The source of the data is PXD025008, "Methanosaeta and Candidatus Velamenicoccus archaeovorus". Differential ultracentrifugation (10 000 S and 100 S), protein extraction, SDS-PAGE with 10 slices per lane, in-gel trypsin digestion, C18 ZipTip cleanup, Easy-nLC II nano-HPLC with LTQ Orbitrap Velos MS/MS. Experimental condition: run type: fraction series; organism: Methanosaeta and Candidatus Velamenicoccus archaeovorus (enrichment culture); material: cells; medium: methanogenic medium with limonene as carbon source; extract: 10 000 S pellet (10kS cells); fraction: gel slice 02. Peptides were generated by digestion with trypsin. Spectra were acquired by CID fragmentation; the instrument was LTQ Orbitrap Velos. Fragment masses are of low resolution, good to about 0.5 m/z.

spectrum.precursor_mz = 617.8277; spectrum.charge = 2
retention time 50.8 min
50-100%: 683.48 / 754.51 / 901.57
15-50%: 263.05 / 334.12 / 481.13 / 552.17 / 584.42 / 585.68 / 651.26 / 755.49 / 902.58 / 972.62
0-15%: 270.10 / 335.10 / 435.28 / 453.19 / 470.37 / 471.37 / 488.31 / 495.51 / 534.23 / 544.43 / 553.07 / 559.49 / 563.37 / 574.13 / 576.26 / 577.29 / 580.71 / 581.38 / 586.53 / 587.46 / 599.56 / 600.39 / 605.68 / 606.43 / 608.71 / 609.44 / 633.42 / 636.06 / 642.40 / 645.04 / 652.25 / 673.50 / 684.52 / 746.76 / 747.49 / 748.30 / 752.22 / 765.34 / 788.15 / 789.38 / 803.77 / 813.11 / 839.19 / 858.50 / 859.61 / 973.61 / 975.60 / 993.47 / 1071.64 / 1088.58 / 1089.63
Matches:
1. M(+15.99)DAFAVNPLIK (prob. 99%)
PTMs: oxidation on M1
Formula: C56H91N13O16S
Backbone bonds with an ion: 9 of 10
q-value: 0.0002
Neutral mass: 1233.641 Da
Peaks accounted for: b2 263.05, b3 334.12, a4 453.19, y4 470.37, y4 isotope 471.37, b4 481.13, b5-H2O 534.23, y10++ 544.43, b5 552.17, b5 isotope 553.07, y5 584.42, parent-H2O++ 608.71, b6 651.26, b6 isotope 652.25, y6 683.48, y6 isotope 684.52, y7 754.51, y7 isotope 755.49, b7 765.34, y8 901.57, y8 isotope 902.58, y9 972.62, y9 isotope 973.61, b9 975.60, b10 1088.58, b10 isotope 1089.63